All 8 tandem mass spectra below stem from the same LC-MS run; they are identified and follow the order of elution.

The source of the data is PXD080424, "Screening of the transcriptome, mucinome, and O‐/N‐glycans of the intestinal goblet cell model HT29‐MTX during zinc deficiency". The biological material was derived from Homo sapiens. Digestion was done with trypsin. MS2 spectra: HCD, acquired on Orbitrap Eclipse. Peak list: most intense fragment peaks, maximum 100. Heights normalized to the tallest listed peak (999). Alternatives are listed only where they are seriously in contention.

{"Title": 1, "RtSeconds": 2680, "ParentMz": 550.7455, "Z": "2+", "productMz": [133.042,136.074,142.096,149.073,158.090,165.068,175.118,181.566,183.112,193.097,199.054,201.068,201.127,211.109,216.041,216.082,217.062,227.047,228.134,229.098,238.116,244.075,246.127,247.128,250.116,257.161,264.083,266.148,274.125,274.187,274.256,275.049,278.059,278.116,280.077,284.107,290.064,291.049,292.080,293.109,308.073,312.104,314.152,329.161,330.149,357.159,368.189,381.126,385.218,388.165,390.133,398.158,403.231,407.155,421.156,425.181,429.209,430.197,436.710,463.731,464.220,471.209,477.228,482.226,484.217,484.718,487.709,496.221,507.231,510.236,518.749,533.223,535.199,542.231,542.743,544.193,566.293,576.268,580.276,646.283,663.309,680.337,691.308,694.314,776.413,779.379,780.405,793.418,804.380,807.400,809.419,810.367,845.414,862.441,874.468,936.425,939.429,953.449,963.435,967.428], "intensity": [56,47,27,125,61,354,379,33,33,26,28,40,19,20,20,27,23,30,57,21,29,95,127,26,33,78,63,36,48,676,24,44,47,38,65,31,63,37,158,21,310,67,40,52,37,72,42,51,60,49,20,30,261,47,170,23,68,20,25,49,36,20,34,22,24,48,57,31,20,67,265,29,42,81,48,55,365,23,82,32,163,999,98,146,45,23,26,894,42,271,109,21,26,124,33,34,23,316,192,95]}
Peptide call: M(+15.99)C(+57.02)LNYEVR [near certain, 99%]
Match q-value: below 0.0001; Source protein: Mucin-5AC (MUC5AC, P98088)
Fragment assignments: 133.042 (immonium C(cam)), 136.074 (immonium Y), 158.090 (y1-NH3+), 175.118 (y1+), 228.134 (internal LN), 244.075 (b2-CH4SO+), 257.161 (y2-NH3+), 274.187 (y2+), 280.077 (a2+), 290.064 (b2-H2O+), 308.073 (b2+), 357.159 (b3-CH4SO+), 385.218 (y3-H2O+), 388.165 (internal C(+57.02)LN), 403.231 (y3+), 407.155 (internal NYE), 421.156 (b3+), 477.228 (y7++), 518.749 (prec-CH4SO++), 535.199 (b4+), 542.231 (prec-NH3++), 566.293 (y4+), 663.309 (y5-NH3+), 680.337 (y5+), 793.418 (y6+), 936.425 (y7-NH3+), 953.449 (y7+)

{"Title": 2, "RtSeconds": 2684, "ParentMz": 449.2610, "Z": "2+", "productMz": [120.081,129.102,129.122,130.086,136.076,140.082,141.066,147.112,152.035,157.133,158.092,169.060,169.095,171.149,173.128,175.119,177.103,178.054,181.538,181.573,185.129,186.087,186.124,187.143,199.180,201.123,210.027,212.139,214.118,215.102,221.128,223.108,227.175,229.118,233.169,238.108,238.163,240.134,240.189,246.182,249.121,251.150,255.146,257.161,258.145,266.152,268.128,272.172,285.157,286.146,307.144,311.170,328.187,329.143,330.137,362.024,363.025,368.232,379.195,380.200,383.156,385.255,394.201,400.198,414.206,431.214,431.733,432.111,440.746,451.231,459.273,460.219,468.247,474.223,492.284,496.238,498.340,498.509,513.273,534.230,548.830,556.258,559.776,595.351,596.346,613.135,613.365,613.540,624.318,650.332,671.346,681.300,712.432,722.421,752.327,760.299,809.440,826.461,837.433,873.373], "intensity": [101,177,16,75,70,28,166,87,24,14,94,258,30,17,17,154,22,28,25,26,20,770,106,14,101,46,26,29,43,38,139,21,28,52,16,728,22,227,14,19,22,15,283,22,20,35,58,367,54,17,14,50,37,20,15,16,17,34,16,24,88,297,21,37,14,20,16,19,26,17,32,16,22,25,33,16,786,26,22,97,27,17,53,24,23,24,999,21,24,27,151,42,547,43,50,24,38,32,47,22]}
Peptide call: ANVDLLPR [near certain, 99%]
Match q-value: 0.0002; Source protein: Mesothelin (MSLN, Q13421)
Fragment assignments: 158.092 (a2+), 169.060 (b2-NH3+), 175.119 (y1+), 186.087 (b2+), 186.124 (internal NV-CO), 199.180 (internal LL-CO), 201.123 (internal DL-CO), 214.118 (internal NV), 215.102 (internal VD), 227.175 (internal LL), 229.118 (internal DL), 255.146 (y2-NH3+), 257.161 (a3+), 268.128 (b3-NH3+), 272.172 (y2+), 285.157 (b3+), 328.187 (internal VDL), 329.143 (internal NVD), 368.232 (y3-NH3+), 383.156 (b4-NH3+), 385.255 (y3+), 440.746 (prec-NH3++), 496.238 (b5-NH3+), 498.340 (y4+), 513.273 (b5+), 595.351 (y5-H2O+), 596.346 (y5-NH3+), 613.365 (y5+), 712.432 (y6+)

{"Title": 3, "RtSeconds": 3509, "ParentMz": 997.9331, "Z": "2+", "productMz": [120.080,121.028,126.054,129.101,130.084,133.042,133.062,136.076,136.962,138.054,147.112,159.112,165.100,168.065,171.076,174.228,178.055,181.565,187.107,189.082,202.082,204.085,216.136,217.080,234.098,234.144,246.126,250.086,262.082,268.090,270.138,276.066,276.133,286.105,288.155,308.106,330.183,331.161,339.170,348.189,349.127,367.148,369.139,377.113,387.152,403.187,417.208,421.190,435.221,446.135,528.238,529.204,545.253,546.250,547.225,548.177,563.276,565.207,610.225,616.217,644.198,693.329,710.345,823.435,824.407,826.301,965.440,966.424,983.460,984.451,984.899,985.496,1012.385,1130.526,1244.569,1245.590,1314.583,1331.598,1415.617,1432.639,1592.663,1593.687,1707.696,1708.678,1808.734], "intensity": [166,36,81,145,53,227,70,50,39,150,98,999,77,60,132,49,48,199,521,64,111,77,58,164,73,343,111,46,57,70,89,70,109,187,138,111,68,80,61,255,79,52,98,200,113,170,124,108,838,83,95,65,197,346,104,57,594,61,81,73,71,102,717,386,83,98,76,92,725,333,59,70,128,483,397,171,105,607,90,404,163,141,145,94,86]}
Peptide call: SVTDC(+57.02)TSNFC(+57.02)LFQSNSK [near certain, 99%]
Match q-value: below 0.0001; Source protein: Serotransferrin (TF, Q29443)
Fragment assignments: 120.080 (immonium F), 129.101 (y1-H2O+), 130.084 (y1-NH3+), 133.042 (immonium C(cam)), 147.112 (y1+), 159.112 (a2+), 187.107 (b2+), 202.082 (internal SN), 216.136 (y2-H2O+), 217.080 (internal TD), 234.144 (y2+), 276.066 (internal DC(+57.02)), 276.133 (internal FQ), 288.155 (b3+), 308.106 (internal FC(+57.02)), 330.183 (y3-H2O+), 331.161 (y3-NH3+), 348.189 (y3+), 377.113 (internal TDC(+57.02)), 403.187 (b4+), 417.208 (y4-H2O+), 421.190 (internal FC(+57.02)L), 435.221 (y4+), 546.250 (y5-NH3+), 563.276 (y5+), 693.329 (y6-NH3+), 710.345 (y6+), 823.435 (y7+), 965.440 (y8-H2O+), 966.424 (y8-NH3+), 983.460 (y8+), 1012.385 (b9+), 1130.526 (y9+), 1244.569 (y10+), 1314.583 (y11-NH3+), 1331.598 (y11+), 1415.617 (y12-NH3+), 1432.639 (y12+), 1592.663 (y13+), 1707.696 (y14+), 1808.734 (y15+)

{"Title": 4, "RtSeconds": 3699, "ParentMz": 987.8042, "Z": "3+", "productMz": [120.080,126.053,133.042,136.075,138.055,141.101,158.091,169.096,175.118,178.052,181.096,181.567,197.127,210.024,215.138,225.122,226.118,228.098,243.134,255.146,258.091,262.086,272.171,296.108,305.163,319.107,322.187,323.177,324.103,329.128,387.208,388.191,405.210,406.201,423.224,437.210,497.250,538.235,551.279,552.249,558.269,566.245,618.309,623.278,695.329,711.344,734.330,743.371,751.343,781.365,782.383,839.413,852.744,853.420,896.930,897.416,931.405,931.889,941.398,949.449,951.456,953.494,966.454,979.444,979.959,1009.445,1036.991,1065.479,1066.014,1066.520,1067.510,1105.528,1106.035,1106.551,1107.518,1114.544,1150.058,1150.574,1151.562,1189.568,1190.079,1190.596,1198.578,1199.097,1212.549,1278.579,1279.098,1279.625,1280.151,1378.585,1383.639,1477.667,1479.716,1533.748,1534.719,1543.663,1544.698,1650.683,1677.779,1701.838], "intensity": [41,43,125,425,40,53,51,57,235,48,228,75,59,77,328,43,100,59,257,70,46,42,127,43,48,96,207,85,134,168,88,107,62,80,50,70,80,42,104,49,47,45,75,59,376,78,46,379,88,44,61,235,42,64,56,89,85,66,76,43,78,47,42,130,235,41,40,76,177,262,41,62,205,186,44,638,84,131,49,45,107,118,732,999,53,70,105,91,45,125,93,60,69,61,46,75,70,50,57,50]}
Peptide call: EIYC(+57.02)PAPPQIDNGIIQGERDHYGYR [near certain, 99%]
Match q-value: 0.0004; Source protein: Complement decay-accelerating factor (CD55, P08174)
Fragment assignments: 133.042 (immonium C(cam)), 136.075 (immonium Y), 158.091 (y1-NH3+), 175.118 (y1+), 215.138 (a2+), 225.122 (b2-H2O+), 243.134 (b2+), 329.128 (internal C(+57.02)PA), 388.191 (b3-H2O+), 406.201 (b3+), 538.235 (internal ERDH), 551.279 (internal PPQID), 558.269 (y4+), 695.329 (y5+), 734.330 (b6+), 782.383 (y13++), 839.413 (y14++), 852.744 (y22+++), 896.930 (y15++), 966.454 (y7+), 1066.014 (y18++), 1066.520 (y18++ 13C), 1067.510 (b19-H2O++), 1105.528 (y19-H2O++), 1106.035 (y19-NH3++), 1114.544 (y19++), 1150.058 (y20++), 1151.562 (b10-H2O+), 1189.568 (y21-H2O++), 1190.079 (y21-NH3++), 1198.578 (y21++), 1677.779 (y14+)

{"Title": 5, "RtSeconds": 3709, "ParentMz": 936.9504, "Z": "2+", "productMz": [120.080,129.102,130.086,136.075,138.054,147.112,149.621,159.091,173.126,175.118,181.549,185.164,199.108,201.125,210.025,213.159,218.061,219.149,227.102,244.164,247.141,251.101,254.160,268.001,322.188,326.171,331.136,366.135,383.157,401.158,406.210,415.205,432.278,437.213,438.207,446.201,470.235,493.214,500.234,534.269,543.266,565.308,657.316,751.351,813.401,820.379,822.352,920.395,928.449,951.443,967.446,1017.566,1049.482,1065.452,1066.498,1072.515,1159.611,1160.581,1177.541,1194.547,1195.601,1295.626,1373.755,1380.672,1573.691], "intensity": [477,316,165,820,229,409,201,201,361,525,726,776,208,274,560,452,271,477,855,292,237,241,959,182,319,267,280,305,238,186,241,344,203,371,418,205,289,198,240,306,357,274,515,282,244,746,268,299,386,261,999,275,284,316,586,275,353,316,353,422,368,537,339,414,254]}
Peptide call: VLSDYTQVFYNHMQK [near certain, 99%]
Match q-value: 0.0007; Source protein: Heparan sulfate glucosamine 3-O-sulfotransferase 1 (HS3ST1, O14792)
Fragment assignments: 120.080 (immonium F), 129.102 (y1-H2O+), 130.086 (y1-NH3+), 136.075 (immonium Y), 147.112 (y1+), 185.164 (a2+), 213.159 (b2+), 406.210 (y3+), 543.266 (y4+), 657.316 (y5+), 820.379 (y6+), 822.352 (y13-NH3++), 928.449 (prec-NH3++), 967.446 (y7+), 1049.482 (y8-NH3+), 1066.498 (y8+), 1177.541 (y9-NH3+), 1295.626 (y10+), 1573.691 (y12+)

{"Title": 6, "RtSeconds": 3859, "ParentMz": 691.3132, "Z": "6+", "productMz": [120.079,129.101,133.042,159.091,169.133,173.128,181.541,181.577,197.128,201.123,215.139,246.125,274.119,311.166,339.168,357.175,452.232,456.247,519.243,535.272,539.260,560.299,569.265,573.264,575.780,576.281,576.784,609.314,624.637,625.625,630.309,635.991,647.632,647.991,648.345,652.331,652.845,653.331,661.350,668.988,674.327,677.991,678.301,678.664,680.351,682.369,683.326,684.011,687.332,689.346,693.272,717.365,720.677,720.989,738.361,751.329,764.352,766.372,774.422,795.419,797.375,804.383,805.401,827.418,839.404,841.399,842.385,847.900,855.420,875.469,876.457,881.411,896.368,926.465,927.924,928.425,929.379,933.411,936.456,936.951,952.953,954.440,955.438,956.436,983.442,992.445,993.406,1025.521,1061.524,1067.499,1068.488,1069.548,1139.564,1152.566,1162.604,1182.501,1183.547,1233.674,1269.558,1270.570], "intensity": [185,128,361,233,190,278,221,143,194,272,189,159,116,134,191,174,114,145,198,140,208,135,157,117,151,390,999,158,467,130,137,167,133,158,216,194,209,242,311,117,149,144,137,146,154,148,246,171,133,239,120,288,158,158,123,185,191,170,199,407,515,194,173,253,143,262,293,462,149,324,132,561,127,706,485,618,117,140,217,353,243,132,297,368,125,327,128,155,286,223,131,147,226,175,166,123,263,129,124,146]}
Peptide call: C(+57.02)LGPHGEPVKVGHTVGMDC(+57.02)QEC(+57.02)TC(+57.02)EAATWTLTC(+57.02)RPK [very likely, 90%]
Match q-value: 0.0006; Source protein: Mucin-5AC (MUC5AC, P98088)
Fragment assignments: 133.042 (a1+), 159.091 (immonium W), 246.125 (a2+), 274.119 (b2+), 560.299 (y4+), 624.637 (b18+++), 652.845 (y11++), 661.350 (y5+), 677.991 (b19+++), 717.365 (y12++), 720.677 (b20+++), 751.329 (b7+), 774.422 (y6+), 797.375 (y13++), 839.404 (y14-NH3++), 847.900 (y14++), 875.469 (y7+), 927.924 (y15++), 928.425 (y15++ 13C), 936.456 (b18++), 936.951 (b18++ 13C), 983.442 (y16-H2O++), 992.445 (y16++), 1162.604 (y9+)

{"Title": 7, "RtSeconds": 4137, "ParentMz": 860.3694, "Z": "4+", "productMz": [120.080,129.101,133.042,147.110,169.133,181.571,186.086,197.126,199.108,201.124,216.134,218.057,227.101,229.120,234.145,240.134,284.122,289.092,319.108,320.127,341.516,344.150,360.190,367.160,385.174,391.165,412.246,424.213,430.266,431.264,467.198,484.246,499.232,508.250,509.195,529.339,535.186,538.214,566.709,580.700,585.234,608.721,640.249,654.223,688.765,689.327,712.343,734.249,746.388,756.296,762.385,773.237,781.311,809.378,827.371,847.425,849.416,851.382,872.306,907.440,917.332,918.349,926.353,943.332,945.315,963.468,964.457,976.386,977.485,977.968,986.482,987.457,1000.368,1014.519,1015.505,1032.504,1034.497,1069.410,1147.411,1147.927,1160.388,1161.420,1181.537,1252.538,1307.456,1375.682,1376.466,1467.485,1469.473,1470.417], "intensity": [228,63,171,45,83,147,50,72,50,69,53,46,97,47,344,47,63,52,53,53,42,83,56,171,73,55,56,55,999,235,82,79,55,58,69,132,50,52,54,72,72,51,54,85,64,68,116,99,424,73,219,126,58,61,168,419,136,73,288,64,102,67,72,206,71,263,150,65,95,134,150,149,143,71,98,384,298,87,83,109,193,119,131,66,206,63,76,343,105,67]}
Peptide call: AC(+57.02)EDHC(+57.02)VAGC(+57.02)FC(+57.02)PEGTVLDDIGQTGC(+57.02)VPVSK [very likely, 90%]
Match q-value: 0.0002; Source protein: Mucin-5AC (MUC5AC, P98088)
Fragment assignments: 120.080 (immonium F), 129.101 (y1-H2O+), 133.042 (immonium C(cam)), 147.110 (y1+), 169.133 (internal VP-CO), 186.086 (internal GQ), 197.126 (internal VP), 199.108 (internal PE-CO), 201.124 (internal TV), 216.134 (y2-H2O+), 218.057 (internal GC(+57.02)), 227.101 (internal PE), 234.145 (y2+), 284.122 (internal PEG), 319.108 (internal TGC(+57.02)), 424.213 (y8++), 430.266 (y4+), 508.250 (y10-NH3++), 529.339 (y5+), 580.700 (b10++), 654.223 (b11++), 734.249 (b12++), 746.388 (y7+), 773.237 (b6+), 847.425 (y8+), 872.306 (b7+), 917.332 (b16-H2O++), 943.332 (b8+), 977.485 (y19-H2O++), 977.968 (y19-NH3++), 986.482 (y19++), 1000.368 (b9+), 1014.519 (y10-H2O+), 1015.505 (y10-NH3+), 1032.504 (y10+), 1160.388 (b10+), 1307.456 (b11+), 1467.485 (b12+)

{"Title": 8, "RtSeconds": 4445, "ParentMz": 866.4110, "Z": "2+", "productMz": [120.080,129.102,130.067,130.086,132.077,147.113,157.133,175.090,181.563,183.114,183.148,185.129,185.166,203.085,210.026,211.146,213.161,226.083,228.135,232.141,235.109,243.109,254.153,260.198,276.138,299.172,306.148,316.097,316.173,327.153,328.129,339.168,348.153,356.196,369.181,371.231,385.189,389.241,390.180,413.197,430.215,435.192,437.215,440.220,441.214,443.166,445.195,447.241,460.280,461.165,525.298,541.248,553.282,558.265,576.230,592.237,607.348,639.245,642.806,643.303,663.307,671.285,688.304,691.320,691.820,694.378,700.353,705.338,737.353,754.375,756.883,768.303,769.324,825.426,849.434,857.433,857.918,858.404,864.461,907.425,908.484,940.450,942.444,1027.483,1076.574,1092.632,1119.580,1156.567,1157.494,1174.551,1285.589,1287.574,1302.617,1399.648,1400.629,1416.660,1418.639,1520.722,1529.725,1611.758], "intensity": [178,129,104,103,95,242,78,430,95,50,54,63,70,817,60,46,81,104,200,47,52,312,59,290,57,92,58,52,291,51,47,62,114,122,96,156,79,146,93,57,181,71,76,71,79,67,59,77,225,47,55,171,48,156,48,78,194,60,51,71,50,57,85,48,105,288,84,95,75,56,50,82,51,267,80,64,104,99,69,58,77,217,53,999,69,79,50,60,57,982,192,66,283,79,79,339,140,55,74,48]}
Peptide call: MALNQFSDMSFAEIK [near certain, 99%]
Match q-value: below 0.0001; Source protein: Pro-cathepsin H (CTSH, P09668)
Fragment assignments: 120.080 (immonium F), 129.102 (y1-H2O+), 130.086 (y1-NH3+), 147.113 (y1+), 157.133 (internal AL-CO), 175.090 (a2+), 185.129 (internal AL), 203.085 (b2+), 228.135 (internal LN), 235.109 (internal FS), 243.109 (internal NQ), 260.198 (y2+), 276.138 (internal QF), 299.172 (internal ALN), 306.148 (internal SFA), 316.173 (b3+), 356.196 (internal LNQ), 371.231 (y3-H2O+), 389.241 (y3+), 390.180 (internal NQF), 430.215 (b4+), 435.192 (internal SFAE), 460.280 (y4+), 541.248 (b5-NH3+), 558.265 (b5+), 607.348 (y5+), 642.806 (y11-H2O++), 643.303 (y11-NH3++), 688.304 (b6-NH3+), 694.378 (y6+), 705.338 (b6+), 825.426 (y7+), 940.450 (y8+), 1027.483 (y9+), 1174.551 (y10+), 1285.589 (y11-NH3+), 1302.617 (y11+), 1399.648 (y12-NH3+), 1416.660 (y12+), 1529.725 (y13+)